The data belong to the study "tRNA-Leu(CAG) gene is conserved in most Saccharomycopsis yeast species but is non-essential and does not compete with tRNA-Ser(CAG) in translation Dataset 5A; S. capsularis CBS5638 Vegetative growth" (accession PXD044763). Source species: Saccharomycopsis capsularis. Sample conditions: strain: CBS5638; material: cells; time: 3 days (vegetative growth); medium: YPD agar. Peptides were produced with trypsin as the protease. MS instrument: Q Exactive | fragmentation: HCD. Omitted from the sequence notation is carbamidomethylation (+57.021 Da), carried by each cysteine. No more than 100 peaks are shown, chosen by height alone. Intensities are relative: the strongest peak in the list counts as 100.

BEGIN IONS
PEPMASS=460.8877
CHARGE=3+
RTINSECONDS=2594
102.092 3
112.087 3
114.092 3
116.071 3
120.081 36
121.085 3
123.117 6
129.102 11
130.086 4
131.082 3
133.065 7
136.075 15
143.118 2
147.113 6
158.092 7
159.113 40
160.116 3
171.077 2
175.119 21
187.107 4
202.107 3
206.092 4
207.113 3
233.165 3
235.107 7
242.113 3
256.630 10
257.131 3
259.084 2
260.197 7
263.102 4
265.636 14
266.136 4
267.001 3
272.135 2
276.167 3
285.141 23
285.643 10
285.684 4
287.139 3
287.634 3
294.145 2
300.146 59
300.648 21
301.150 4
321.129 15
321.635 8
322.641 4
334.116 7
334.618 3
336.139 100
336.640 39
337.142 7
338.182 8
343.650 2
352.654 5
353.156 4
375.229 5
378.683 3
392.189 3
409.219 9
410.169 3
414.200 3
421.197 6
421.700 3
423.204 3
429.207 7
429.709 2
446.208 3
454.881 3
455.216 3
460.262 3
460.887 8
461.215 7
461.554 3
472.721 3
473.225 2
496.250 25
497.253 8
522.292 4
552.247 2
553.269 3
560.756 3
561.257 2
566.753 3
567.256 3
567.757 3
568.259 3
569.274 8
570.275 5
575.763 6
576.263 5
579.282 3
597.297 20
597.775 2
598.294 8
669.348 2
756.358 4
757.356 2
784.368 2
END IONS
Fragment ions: 175.12 is y1 +R, 496.25 is y4 +TYG, 597.30 is y5 +T, 235.11 is b4^2+, 336.14 is b6^2+ +DS, 158.09 is y1-NH3, 579.28 is y5-H2O, 567.26 is y10-NH3^2+, 454.88 is prec-H2O^3+, 460.89 is prec^3+, 112.09 is imm. R-NH3, 136.08 is imm. Y, 336.64 is b6^2+ isotope, 337.14 is b6^2+ 2nd isotope, 455.22 is prec-H2O^3+ isotope, 497.25 is y4 isotope, 567.76 is y10-NH3^2+ isotope, 568.26 is y10-NH3^2+ 2nd isotope
ID: ETTHDSITTYGR
P(correct): 0.70
Lower-ranked matches: something unlisted 0.30
Precursor neutral mass: 1379.641 Da